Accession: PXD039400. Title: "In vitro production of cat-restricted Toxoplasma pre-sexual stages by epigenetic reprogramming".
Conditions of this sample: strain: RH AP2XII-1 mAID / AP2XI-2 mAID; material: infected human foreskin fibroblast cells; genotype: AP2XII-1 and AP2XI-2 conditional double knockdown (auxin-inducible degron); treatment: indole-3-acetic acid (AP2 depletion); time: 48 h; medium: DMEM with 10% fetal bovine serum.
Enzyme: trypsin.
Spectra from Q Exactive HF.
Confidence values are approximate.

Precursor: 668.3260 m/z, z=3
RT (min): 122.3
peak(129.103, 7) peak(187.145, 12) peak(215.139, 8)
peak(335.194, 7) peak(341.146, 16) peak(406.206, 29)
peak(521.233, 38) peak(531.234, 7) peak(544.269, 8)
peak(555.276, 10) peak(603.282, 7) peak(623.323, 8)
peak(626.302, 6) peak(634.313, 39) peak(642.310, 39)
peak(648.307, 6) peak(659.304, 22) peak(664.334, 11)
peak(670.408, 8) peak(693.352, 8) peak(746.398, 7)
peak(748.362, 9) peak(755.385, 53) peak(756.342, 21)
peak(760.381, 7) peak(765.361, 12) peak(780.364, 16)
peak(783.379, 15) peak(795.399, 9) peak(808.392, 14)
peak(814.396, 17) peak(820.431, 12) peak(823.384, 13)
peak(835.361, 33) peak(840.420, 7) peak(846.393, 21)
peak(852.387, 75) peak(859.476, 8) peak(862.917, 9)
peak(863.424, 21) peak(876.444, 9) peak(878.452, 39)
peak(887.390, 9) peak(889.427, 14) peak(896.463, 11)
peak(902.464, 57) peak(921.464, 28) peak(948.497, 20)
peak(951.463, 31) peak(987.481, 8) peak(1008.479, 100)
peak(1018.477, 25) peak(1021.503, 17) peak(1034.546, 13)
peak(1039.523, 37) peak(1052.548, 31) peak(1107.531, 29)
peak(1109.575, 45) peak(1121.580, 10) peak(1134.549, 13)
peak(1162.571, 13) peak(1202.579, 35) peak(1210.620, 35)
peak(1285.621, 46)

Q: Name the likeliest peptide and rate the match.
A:
- LTPDQVM[Oxidation]YHFISGYTSK (confidence 0.99)

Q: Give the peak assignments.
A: {"902.46": "y8", "755.39": "y7", "1285.62": "y11-64", "642.31": "y6", "1039.52": "y9", "1202.58": "y10", "846.39": "y14^2+", "814.40": "y14-64^2+", "1021.50": "y9-18", "780.36": "y13-17^2+", "341.15": "int. PDQ", "783.38": "b7-18", "187.15": "a2", "555.28": "b5", "215.14": "b2", "335.19": "y3", "129.10": "y1-18"}